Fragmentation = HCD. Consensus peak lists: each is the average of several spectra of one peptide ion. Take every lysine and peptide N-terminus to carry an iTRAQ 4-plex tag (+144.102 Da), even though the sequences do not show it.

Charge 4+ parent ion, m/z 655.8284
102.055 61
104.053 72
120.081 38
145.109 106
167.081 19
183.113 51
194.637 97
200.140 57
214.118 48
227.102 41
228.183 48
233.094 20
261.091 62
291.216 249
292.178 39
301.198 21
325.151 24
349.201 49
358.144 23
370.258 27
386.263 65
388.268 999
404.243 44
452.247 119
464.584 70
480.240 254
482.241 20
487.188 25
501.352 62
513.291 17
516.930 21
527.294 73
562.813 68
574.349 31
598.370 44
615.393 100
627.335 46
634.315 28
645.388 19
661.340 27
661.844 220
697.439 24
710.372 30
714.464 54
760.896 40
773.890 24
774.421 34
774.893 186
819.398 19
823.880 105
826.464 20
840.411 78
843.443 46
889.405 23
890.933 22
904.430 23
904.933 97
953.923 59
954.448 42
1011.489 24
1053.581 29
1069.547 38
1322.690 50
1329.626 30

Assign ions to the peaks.
291.22 (y1 +K), 388.27 (y2 +P), 194.64 (y2++), 501.35 (y3 +L), 615.39 (y4 +N), 714.46 (y5 +V), 292.18 (b1 +F), 349.20 (b2 +G), 480.24 (b3 +M), 634.32 (b5 +PG), 1053.58 (b7 +FK), 527.29 (b7++), 562.81 (b8++ +A), 627.34 (b9++ +E), 823.88 (b12++ +S[+79.9663]PE), 889.41 (b13++ +M), 953.92 (b14++ +E), 370.26 (y2-H2O), 598.37 (y4-NH3), 697.44 (y5-NH3), 1322.69 (b10-H3PO4), 661.84 (b10-H3PO4++), 710.37 (b11-H3PO4++), 774.89 (b12-H3PO4++), 840.41 (b13-H3PO4++), 904.93 (b14-H3PO4++), 1011.49 (b16-H3PO4++), 452.25 (a3), 214.12 (int VN), 227.10 (int PE), 233.09 (int EM-CO), 261.09 (int EM), 358.14 (int PEM), 487.19 (int PEME), 574.35 (int PGFK), 645.39 (int PGFKA), 774.42 (int PGFKAE), 102.06 (Imm-E), 104.05 (Imm-M), 120.08 (Imm-F), 145.11 (cleaved tag)

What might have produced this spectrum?
FGMPGFKAES[+79.9663]PEMEVNLPK
Confidence: 99%

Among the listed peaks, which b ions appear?
b1, b2, b3, b5, b7, b8, b9, b12, b13 and b14.

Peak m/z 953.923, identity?
The ion b14++ accounts for m/z 953.923: the first 14 residues (FGMPGFKAESPEME), charge 2+.

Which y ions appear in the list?
y1, y2, y3, y4 and y5.